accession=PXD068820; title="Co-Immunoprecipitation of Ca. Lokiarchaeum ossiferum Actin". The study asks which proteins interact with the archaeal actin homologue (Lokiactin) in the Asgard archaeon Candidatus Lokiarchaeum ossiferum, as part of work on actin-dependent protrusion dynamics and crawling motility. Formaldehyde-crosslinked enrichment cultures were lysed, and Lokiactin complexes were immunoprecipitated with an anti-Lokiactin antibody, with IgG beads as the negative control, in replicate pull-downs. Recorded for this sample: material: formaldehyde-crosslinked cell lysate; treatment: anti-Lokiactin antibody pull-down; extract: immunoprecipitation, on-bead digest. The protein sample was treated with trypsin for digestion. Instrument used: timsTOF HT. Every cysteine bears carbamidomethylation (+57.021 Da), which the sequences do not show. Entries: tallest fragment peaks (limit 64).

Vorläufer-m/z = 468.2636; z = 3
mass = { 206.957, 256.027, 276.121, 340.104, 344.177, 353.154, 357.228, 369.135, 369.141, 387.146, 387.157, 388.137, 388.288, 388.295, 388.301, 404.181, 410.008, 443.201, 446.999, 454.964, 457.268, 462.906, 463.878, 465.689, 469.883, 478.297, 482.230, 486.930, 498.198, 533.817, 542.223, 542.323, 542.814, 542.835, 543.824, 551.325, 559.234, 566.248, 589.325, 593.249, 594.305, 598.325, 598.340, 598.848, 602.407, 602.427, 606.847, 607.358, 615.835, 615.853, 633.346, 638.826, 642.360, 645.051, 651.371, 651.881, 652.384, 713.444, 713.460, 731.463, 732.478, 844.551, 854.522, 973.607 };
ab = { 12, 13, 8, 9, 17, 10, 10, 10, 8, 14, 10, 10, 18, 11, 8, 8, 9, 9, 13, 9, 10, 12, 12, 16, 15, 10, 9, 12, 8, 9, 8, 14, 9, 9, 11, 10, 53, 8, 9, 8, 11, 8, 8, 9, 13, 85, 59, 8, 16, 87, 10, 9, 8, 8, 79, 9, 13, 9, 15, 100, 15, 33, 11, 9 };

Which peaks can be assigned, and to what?
357.23  y6-H2O^2
388.30  y3
457.27  int(IETI)
478.30  y8-NH3^2
542.32  y9-H2O^2
542.81  y9-NH3^2
551.33  y9^2
559.23  b5
602.43  y5
606.85  y10-H2O^2
615.85  y10^2
642.36  y11-H2O^2
651.37  y11^2
713.46  y6-H2O
731.46  y6
844.55  y7

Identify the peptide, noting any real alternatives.
TAEEQIETILKK (confidence 99%)